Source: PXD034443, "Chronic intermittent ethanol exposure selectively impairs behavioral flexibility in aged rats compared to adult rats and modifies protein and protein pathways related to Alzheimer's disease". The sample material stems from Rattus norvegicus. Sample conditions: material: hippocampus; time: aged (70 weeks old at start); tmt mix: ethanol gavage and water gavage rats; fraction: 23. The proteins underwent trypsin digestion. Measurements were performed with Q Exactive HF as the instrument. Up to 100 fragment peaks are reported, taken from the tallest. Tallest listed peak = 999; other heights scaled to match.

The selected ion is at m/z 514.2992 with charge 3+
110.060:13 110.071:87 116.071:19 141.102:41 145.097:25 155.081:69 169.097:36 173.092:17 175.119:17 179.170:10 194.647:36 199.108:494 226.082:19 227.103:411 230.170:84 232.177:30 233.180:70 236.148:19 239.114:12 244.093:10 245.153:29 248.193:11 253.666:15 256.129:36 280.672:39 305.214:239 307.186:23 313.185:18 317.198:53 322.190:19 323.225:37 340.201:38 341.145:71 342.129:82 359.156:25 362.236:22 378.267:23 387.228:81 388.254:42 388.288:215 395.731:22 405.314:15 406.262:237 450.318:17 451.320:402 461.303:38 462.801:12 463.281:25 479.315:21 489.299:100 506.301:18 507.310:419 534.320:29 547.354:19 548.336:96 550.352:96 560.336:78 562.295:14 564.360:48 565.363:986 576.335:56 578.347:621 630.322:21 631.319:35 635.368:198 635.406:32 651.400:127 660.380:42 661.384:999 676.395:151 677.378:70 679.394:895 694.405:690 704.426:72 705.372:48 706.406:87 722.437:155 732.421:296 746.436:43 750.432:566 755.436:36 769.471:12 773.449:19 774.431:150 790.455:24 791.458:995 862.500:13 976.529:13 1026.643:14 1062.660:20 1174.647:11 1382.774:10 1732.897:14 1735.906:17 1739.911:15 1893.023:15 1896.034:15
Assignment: [TMTpro]-TTATAPENK[TMTpro] [confident]
Modifications: a TMTpro tag on the N-terminus and a TMTpro tag on K9; Monoisotopic mass: 1539.8754 Da; Mass error: +0.3 ppm; Bond coverage: 8 of 8; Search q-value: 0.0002; Precursor neutral mass: 1539.876 Da; Order taken from the database: none
Ion assignments: 141.102 = int. AP-CO | 145.097 = int. TA-CO | 155.081 = int. TA-H2O | 169.097 = int. AP | 173.092 = int. TA | 199.108 = int. PE-CO | 226.082 = int. EN-H2O | 227.103 = int. PE | 244.093 = int. EN | 305.214 = intact tag | 341.145 = int. PEN | 378.267 = a1 | 387.228 = y4-H2O^2+ | 406.262 = b1 | 451.320 = y1 | 479.315 = a2 | 489.299 = b2-H2O | 507.310 = b2 | 547.354 = y2-H2O | 548.336 = y2-NH3 | 550.352 = a3 | 560.336 = b3-H2O | 565.363 = y2 | 578.347 = b3 | 651.400 = a4 | 661.384 = b4-H2O | 676.395 = y3-H2O | 677.378 = y3-NH3 | 679.394 = b4 | 694.405 = y3 | 722.437 = a5 | 732.421 = b5-H2O | 750.432 = b5 | 773.449 = y4-H2O | 774.431 = y4-NH3 | 791.458 = y4 | 862.500 = y5 | 976.529 = b7